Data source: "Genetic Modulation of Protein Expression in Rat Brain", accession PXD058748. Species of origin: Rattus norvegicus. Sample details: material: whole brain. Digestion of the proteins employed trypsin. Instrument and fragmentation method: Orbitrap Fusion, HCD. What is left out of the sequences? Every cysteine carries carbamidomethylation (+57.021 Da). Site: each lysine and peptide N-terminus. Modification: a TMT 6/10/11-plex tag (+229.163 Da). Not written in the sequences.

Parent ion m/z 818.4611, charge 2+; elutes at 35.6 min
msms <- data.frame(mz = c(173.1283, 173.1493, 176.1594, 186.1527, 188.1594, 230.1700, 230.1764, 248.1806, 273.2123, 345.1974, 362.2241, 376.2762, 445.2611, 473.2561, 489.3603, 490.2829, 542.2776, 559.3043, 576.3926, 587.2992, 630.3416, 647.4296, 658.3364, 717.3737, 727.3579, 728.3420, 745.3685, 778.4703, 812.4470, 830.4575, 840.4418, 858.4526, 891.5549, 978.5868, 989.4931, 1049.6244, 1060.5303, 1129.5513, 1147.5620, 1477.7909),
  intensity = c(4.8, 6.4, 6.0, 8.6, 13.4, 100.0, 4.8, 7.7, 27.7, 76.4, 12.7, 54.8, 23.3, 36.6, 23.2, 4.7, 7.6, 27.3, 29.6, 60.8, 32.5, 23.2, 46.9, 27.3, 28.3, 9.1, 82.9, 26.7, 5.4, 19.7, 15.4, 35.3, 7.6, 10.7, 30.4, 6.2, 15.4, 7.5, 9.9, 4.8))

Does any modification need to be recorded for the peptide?
No modifications to list.

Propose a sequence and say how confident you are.
DQNASIMASLK
Match probability: 99%
Other candidates: -

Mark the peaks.
whole tag = 230.17 | b5 = 745.37 | b1 = 345.20 | b3 = 587.30 | y1 = 376.28 | b4 = 658.34 | b2 = 473.26 | b6 = 858.45 | a4 = 630.34 | b7 = 989.49 | y3 = 576.39 | b5-H2O = 727.36 | a5 = 717.37 | a3 = 559.30 | y5 = 778.47 | a2 = 445.26 | y2 = 489.36 | y4 = 647.43 | a6 = 830.46 | b8 = 1060.53 | b6-H2O = 840.44 | y7 = 978.59 | b9 = 1147.56 | b5-NH3 = 728.34 | y6 = 891.55 | b9-H2O = 1129.55 | y8 = 1049.62

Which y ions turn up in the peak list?
y1, y2, y3, y4, y5, y6, y7 and y8.

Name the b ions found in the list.
b1, b2, b3, b4, b5, b6, b7, b8 and b9.